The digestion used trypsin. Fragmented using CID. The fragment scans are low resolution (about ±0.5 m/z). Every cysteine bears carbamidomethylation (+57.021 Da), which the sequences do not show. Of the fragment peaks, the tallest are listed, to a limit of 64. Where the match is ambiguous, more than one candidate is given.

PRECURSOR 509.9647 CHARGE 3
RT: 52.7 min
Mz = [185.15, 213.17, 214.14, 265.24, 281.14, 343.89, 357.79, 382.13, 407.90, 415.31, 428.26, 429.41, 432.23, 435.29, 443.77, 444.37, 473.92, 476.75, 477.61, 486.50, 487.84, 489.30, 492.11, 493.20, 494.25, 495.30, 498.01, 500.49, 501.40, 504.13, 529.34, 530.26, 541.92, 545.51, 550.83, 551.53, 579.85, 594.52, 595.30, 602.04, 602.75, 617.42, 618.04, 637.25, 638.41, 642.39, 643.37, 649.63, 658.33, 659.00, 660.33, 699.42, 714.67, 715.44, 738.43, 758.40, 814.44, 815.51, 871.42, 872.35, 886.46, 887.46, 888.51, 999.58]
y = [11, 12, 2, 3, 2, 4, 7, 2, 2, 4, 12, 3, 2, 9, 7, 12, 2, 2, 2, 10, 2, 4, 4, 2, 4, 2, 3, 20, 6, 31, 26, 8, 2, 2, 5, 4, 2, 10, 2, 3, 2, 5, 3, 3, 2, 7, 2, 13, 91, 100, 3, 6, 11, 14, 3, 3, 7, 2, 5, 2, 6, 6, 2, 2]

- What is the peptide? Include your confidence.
  VIKPIM(diox)DGLTPIAK (strong, 90%)

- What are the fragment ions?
  y4+ = 428.26, y5+ = 529.34, y5++ = 265.24, y6+ = 642.39, y7+ = 699.42, y8+ = 814.44, y9++ = 489.30, y11++ = 594.52, y12++ = 658.33, y13++ = 714.67, b2+ = 213.17, b6++ = 357.79, b7++ = 415.31, b8+ = 886.46, b8++ = 443.77, b9+ = 999.58, b9++ = 500.49, b10++ = 550.83, y12-H2O++ = 649.63, a2+ = 185.15, prec-H2O+++ = 504.13, y4+ isotope = 429.41, y5+ isotope = 530.26, y6+ isotope = 643.37, y8+ isotope = 815.51